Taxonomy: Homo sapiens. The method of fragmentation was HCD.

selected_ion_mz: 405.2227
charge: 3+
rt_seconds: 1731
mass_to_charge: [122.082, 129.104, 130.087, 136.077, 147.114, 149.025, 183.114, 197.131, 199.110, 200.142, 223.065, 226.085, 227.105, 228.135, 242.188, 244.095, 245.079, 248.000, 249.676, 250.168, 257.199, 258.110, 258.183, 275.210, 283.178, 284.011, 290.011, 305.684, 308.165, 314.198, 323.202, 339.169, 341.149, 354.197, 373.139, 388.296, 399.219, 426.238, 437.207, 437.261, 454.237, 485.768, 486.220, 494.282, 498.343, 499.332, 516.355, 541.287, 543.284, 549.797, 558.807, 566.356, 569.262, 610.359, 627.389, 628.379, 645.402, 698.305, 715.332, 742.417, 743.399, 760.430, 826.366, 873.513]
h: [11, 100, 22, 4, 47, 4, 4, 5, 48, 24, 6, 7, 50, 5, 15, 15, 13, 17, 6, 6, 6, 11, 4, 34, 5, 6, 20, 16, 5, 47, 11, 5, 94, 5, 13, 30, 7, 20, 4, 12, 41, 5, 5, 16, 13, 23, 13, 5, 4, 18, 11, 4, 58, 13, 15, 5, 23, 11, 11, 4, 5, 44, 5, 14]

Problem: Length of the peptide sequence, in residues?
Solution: It has 10 residues.

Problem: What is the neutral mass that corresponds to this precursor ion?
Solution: Multiplying (m/z − 1.00728) by 3 gives a neutral mass of 1212.646 Da.

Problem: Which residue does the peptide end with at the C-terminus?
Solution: Lysine (K)

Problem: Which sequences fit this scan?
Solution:
* PENLDEQIKK: confident

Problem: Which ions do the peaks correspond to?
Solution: 129.104 y1-18 | 341.149 b3 | 569.262 b5 | 227.105 b2 | 199.110 a2 | 147.114 y1 | 314.198 y5-18^2 | 760.430 y6 | 454.237 b4 | 275.210 y2 | 388.296 y3 | 200.142 int. NL-28 | 645.402 y5 | 499.332 y4-17 | 130.087 y1-17 | 426.238 a4 | 549.797 y9-18^2 | 494.282 y8^2 | 627.389 y5-18 | 242.188 int. IK | 244.095 int. EN | 873.513 y7 | 498.343 y4-18 | 516.355 y4 | 245.079 int. DE | 373.139 int. DEQ | 437.261 y7^2 | 698.305 b6 | 558.807 y9^2 | 258.110 int. EQ | 323.202 y5^2 | 226.085 int. EN-18 | 399.219 prec-18^3 | 257.199 y2-18 | 250.168 y4-17^2 | 485.768 y8-17^2 | 826.366 b7 | 228.135 int. NL | 743.399 y6-17 | 628.379 y5-17 | 742.417 y6-18 | 437.207 b4-17 | 258.183 y2-17